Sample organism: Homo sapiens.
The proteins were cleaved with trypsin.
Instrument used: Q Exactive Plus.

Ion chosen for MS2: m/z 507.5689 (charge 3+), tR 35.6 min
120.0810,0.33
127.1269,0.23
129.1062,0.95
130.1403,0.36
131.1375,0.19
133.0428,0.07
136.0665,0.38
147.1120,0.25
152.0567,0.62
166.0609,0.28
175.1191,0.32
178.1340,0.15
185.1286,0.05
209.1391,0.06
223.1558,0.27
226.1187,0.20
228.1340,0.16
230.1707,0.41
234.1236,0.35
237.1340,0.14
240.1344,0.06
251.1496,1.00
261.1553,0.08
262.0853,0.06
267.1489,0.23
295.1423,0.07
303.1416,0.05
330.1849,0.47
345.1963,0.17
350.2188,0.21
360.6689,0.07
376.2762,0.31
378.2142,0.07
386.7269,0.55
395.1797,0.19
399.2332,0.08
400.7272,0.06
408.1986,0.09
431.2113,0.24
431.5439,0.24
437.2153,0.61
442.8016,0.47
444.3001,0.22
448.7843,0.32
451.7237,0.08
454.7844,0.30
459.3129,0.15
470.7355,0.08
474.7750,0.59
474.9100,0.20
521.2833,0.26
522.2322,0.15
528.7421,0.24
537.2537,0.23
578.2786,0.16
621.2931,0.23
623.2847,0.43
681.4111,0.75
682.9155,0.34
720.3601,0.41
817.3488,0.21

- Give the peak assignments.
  [(147.1120, "y1"), (261.1553, "y2"), (522.2322, "y4"), (623.2847, "y5"), (360.6689, "y6^2+"), (251.1496, "b2"), (350.2188, "b3"), (521.2833, "b5"), (303.1416, "y5-H2O^2+"), (395.1797, "y7-H3PO4^2+"), (451.7237, "y8-H3PO4^2+"), (537.2537, "y10-H3PO4^2+"), (400.7272, "b8-H3PO4^2+"), (223.1558, "a2"), (474.9100, "p-H3PO4^3+"), (408.1986, "int(HVGN)"), (133.0428, "imm C(cam)")]

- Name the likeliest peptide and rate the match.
  LHVGNIS(ph)PTC(cam)TNK, 99%

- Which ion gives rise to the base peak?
  The annotation at m/z 251.1496 is b2, which stands for the first 2 residues (LH), charge 1+.

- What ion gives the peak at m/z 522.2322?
  m/z 522.2322 represents y4, namely the last 4 residues (CTNK), charge 1+.